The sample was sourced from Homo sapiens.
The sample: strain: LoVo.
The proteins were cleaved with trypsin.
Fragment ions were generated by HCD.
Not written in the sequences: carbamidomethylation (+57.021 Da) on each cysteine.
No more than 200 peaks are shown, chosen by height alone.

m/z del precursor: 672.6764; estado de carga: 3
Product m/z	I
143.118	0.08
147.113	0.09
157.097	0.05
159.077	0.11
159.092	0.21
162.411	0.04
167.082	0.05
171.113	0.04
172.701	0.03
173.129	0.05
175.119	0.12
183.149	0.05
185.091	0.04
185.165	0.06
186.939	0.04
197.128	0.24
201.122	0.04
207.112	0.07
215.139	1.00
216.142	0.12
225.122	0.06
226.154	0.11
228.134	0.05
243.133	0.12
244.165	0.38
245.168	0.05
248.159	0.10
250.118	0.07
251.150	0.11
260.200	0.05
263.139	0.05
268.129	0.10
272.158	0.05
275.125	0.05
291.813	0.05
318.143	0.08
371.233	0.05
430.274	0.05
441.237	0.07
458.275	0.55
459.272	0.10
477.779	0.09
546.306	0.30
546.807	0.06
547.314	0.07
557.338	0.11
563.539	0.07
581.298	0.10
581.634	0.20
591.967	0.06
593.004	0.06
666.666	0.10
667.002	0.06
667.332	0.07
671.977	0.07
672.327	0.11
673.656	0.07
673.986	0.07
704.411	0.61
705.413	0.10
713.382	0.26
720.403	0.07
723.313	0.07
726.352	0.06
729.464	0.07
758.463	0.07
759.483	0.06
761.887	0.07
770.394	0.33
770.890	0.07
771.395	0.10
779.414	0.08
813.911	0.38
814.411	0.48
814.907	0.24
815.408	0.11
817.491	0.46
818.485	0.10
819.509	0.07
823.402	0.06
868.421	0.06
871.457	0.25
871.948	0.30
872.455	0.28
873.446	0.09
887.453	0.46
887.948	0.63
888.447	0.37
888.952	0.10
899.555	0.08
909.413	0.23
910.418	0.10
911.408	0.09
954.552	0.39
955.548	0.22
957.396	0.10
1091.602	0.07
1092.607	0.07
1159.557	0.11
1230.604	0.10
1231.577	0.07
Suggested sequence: EIFSDWFHHIFVPSVR
How sure: high
Modifications: none; Formula: C98H134N24O23; Theoretical neutral mass: 2015.0054 Da; Precursor mass error: +1.0 ppm
Matched peaks:
m/z 157.097: internal-PS-CO
m/z 159.092: imm. W
m/z 167.082: internal-PS-H2O
m/z 175.119: y1+
m/z 185.091: internal-PS
m/z 197.128: internal-VP
m/z 215.139: a2+
m/z 216.142: a2+ iso1
m/z 225.122: b2-H2O+
m/z 243.133: b2+
m/z 251.150: internal-HI
m/z 275.125: internal-HH
m/z 441.237: y4-NH3+
m/z 458.275: y4+
m/z 477.779: y8++
m/z 546.306: y9++
m/z 546.807: y9++ iso1
m/z 547.314: y9++ iso2
m/z 557.338: y5+
m/z 591.967: y14+++
m/z 666.666: precursor-H2O+++
m/z 667.002: precursor-H2O+++ iso1
m/z 667.332: precursor-H2O+++ iso2
m/z 704.411: y6+
m/z 705.413: y6+ iso1
m/z 761.887: y12-NH3++
m/z 770.394: y12++
m/z 770.890: y12++ iso1
m/z 771.395: y12++ iso2
m/z 813.911: y13++
m/z 814.411: y13++ iso1
m/z 814.907: y13++ iso2
m/z 815.408: y13++ iso3
m/z 817.491: y7+
m/z 887.453: y14++
m/z 887.948: y14++ iso1
m/z 888.447: y14++ iso2
m/z 888.952: y14++ iso3
m/z 954.552: y8+
m/z 955.548: y8+ iso1
m/z 1091.602: y9+
m/z 1092.607: y9+ iso1